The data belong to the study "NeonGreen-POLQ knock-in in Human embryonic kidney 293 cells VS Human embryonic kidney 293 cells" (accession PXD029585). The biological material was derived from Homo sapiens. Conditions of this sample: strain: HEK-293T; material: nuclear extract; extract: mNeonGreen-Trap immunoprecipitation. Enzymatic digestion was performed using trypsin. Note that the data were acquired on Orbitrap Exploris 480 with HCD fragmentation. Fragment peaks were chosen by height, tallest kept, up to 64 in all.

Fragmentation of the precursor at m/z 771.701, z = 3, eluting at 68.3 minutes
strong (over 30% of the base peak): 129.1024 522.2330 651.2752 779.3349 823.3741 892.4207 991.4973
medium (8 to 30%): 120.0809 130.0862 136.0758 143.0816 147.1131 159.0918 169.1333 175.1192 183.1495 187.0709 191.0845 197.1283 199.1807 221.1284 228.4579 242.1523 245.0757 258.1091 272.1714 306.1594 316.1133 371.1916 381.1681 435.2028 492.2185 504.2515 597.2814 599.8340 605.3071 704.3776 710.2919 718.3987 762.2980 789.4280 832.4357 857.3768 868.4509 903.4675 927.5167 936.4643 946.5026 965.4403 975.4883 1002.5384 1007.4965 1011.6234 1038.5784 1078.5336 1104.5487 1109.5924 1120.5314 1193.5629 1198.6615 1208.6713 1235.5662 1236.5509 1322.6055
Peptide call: SMPHQEILAADEVLQESEMR, 99%
Mods: none
Formula: C96H157N27O35S2
Theoretical neutral mass: 2312.0777 Da
Matched intensity: 61%
Backbone bonds with an ion: 14 of 19
Taxon: Homo sapiens
Neutral mass: 2312.081 Da
Order not shown by the fragments: S1-E6
What each peak is:
143.0816,internal AA
175.1192,y1
187.0709,internal AD
191.0845,a2
242.1523,internal LQ
245.0757,internal DE
258.1091,internal QE
306.1594,y2
316.1133,internal ADE
371.1916,internal QEI
381.1681,y6-H2O 2+
435.2028,y3
492.2185,internal PHQE
504.2515,b9 2+
522.2330,y4
597.2814,b11 2+
605.3071,internal PHQEI
651.2752,y5
710.2919,b6
779.3349,y6
823.3741,b7
892.4207,y7
936.4643,b8
991.4973,y8
1007.4965,b9
1078.5336,b10
1120.5314,y9
1193.5629,b11
1235.5662,y10
1322.6055,b12